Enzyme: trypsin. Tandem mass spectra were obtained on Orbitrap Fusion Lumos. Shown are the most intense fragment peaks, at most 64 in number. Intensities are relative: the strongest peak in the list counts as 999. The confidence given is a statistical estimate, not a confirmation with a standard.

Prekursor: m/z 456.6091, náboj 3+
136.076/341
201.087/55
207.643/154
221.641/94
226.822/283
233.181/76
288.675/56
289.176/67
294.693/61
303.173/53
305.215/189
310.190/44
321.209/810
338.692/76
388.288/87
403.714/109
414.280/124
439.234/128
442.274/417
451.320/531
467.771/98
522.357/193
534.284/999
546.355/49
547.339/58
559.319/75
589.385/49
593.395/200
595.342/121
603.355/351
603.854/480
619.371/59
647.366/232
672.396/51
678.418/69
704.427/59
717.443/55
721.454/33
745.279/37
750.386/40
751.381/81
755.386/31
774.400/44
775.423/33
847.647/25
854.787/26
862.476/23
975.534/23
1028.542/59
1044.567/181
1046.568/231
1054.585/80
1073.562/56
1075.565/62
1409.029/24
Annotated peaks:
  451.320 y1 +K(tmtpro)
  522.357 y2 +A
  593.395 y3 +A
  721.454 y4 +Q
  534.284 b2 +(tmtpro)-ND
  647.366 b3 +I
  775.423 b4 +Q
  704.427 y4-NH3
  619.371 a3
  305.215 tag ion
Best match: (tmtpro)-NDIQAAK(tmtpro) 0.98
Modifications: a TMTpro tag on the N-terminus and a TMTpro tag on K7
Chemical formula: C47[13C]14H104N12[15N]4O18
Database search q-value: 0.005
Residues the ladder does not order: N1-D2